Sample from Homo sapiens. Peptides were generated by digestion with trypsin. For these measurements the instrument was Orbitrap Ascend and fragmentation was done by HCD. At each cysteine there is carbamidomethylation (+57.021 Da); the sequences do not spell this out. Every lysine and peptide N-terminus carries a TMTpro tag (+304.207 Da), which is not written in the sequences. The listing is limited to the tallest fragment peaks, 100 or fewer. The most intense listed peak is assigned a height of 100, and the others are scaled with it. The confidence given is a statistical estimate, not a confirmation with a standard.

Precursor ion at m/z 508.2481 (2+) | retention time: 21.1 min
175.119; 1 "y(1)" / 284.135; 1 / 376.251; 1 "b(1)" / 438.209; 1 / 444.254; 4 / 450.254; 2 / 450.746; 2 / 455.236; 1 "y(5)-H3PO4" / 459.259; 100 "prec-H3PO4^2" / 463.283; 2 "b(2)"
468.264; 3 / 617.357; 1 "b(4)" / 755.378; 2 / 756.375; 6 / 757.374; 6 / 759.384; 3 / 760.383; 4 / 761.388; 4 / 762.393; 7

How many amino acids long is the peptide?
7 residues long.

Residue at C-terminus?
R = arginine.

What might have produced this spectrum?
ASPGGS(ph)R - 98%

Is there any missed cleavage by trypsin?
Count: 0.

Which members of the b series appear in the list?
b1, b2 and b4.

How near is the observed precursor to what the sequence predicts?
The m/z should be 508.2483 in theory, so the error is -0.4 ppm.

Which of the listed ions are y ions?
y1.